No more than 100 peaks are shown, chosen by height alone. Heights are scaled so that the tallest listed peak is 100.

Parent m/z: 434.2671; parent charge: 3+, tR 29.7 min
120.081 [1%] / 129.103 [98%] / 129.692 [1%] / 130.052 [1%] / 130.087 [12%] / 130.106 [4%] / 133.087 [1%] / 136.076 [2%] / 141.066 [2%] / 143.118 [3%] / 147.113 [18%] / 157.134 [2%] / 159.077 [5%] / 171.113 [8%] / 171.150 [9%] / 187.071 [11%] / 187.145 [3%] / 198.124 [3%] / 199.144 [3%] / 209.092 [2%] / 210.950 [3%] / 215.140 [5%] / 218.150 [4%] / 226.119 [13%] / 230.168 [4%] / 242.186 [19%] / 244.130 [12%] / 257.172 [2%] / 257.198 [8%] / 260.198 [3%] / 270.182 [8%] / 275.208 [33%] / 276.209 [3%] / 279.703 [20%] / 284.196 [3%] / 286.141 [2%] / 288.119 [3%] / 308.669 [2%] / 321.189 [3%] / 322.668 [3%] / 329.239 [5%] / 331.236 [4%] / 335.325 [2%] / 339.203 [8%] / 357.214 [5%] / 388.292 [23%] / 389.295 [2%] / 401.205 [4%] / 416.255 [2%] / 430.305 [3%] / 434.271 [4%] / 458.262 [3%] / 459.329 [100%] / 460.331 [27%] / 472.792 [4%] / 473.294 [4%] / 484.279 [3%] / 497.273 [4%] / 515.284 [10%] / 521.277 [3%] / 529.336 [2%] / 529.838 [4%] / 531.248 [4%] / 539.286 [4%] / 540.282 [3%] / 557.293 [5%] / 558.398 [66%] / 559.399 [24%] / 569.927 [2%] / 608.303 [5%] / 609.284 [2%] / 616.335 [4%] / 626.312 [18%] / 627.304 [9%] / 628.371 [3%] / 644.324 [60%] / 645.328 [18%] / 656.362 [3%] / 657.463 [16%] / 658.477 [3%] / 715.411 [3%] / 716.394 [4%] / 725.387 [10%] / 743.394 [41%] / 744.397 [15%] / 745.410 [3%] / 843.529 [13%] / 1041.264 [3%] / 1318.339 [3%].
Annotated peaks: 147.113 is y1+; 275.208 is y2+; 388.292 is y3+; 459.329 is y4+; 230.168 is y4++; 558.398 is y5+; 279.703 is y5++; 657.463 is y6+; 329.239 is y6++; 843.529 is y8+; 472.792 is y9++; 529.336 is y10++; 244.130 is b2+; 357.214 is b3+; 458.262 is b4+; 515.284 is b5+; 644.324 is b6+; 322.668 is b6++; 743.394 is b7+; 129.103 is y1-H2O+; 130.087 is y1-NH3+; 257.198 is y2-H2O+; 226.119 is b2-H2O+; 339.203 is b3-H2O+; 497.273 is b5-H2O+; 626.312 is b6-H2O+; 627.304 is b6-NH3+; 725.387 is b7-H2O+; 616.335 is a6+; 141.066 is int(TG-H2O); 143.118 is int(VA-CO); 159.077 is int(TG); 171.113 is int(VA); 171.150 is int(VV-CO); 187.071 is int(GE); 187.145 is int(LT-CO); 199.144 is int(VV); 215.140 is int(LT); 242.186 is int(KL); 270.182 is int(VVA); 284.196 is int(VAL); 286.141 is int(GEV); 288.119 is int(TGE); 401.205 is int(LTGE); 276.209 is y2+ iso1; 389.295 is y3+ iso1; 460.331 is y4+ iso1; 473.294 is y9++ iso1; 559.399 is y5+ iso1; 645.328 is b6+ iso1; 744.397 is b7+ iso1
Suggested sequence: N[Deamidated]KLTGEVVALKK, probability 99%
PTMs: deamidation on N1; Chemical formula: C58H105N15O18; Theoretical neutral mass: 1299.7762 Da; Precursor mass error: +2.5 ppm; Intensity explained: 88%; Cleavages seen: 10 of 11; From protein: Cyclin-dependent kinase 2 (CDK2, P24941); Residues the ladder does not order: N1-K2

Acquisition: The sample was prepared from Homo sapiens. The protease used was trypsin. Fragmentation type: HCD.